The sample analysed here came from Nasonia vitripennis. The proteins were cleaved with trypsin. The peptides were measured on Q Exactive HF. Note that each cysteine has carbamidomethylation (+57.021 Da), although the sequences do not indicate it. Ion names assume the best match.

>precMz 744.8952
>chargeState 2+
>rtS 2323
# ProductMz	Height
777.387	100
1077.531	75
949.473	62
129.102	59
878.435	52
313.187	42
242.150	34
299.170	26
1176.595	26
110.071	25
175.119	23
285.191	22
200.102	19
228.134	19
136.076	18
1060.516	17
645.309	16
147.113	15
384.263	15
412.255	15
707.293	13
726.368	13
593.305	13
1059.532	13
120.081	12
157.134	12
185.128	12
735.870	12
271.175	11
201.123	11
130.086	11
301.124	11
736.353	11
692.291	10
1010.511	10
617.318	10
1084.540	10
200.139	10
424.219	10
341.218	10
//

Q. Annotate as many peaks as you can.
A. 175.119 [y1 +R] | 593.305 [y5] | 777.387 [y7 +PS] | 878.435 [y8 +T] | 949.473 [y9 +A] | 1077.531 [y10 +Q] | 1176.595 [y11 +V] | 185.128 [b2 +LA] | 242.150 [b3 +G] | 313.187 [b4 +A] | 412.255 [b5 +V] | 157.134 [a2] | 285.191 [a4] | 384.263 [a5] | 200.102 [QA internal] | 200.139 [VQ-CO internal] | 228.134 [VQ internal] | 299.170 [AVQ internal] | 136.076 [Y immonium]

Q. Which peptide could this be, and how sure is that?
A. LAGAVQATPSPTGYR - 0.99